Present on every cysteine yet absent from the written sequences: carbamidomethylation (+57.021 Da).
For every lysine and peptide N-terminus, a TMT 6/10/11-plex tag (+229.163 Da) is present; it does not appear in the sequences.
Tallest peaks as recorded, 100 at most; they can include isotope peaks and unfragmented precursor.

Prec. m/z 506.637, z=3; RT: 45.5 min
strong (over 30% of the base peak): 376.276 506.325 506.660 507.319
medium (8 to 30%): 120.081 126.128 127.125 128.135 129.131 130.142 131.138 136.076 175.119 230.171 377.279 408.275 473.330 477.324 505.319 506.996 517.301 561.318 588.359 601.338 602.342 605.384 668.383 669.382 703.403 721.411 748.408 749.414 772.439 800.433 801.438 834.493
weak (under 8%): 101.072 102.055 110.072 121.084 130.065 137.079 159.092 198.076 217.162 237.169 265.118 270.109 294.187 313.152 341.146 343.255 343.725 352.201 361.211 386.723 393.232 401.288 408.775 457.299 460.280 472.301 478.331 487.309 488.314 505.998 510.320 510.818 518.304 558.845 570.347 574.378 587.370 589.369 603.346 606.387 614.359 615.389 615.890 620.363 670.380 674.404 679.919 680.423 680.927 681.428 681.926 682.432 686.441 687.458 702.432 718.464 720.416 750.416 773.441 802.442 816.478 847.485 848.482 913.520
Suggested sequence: MVGPWIQTK
Est. probability: 99%
Next best: none
PTMs: only the fixed ones
Backbone bonds with an ion: 8 of 8
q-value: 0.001
Precursor neutral mass: 1516.889 Da
Fragment annotation:
imm Q: 101.072
tag reporter: 126.128
tag reporter: 127.125
tag reporter: 128.135
tag reporter: 129.131
tag reporter: 130.142
tag reporter: 131.138
imm W: 159.092
intact tag: 230.171
y3-H2O++: 294.187
b1: 361.211
y1: 376.276
y1 iso1: 377.279
b2: 460.280
y2: 477.324
y2 iso1: 478.331
b3: 517.301
b3 iso1: 518.304
y8-H2O++: 570.347
y3-H2O: 587.370
y3-NH3: 588.359
y3: 605.384
y3 iso1: 606.387
b4: 614.359
y4: 718.464
a5: 772.439
a5 iso1: 773.441
b5: 800.433
b5 iso1: 801.438
b5 iso2: 802.442
b6: 913.520

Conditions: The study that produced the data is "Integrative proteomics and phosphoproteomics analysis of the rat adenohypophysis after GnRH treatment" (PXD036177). Species: Rattus norvegicus. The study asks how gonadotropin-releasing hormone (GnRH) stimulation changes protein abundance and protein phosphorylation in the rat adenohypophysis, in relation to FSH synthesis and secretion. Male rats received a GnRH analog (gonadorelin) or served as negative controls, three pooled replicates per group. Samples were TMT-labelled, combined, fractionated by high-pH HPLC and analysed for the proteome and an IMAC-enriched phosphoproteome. Recorded for this sample: material: adenohypophysis; multiplexed conditions: negative control and GnRH (gonadorelin) treated. Cleaved with trypsin. Fragment spectra were generated by HCD and measured on Q Exactive HF.